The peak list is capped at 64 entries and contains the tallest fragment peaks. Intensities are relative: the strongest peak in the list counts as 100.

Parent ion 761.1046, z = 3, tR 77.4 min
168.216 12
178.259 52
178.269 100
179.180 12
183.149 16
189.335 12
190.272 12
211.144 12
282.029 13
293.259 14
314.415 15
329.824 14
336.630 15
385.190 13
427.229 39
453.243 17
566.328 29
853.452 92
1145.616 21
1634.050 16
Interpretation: QALPPAQAGALLLALPPASPSAAR
P(correct): 60%
Runners-up: none in contention
Assigned peaks: 853.45 (y9) | 427.23 (y9++)

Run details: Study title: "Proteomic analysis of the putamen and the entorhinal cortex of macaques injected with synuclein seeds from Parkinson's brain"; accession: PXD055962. The sample: organism: Papio (baboon). For digestion, trypsin was used. Instrument: Orbitrap Fusion Lumos; fragmentation: HCD.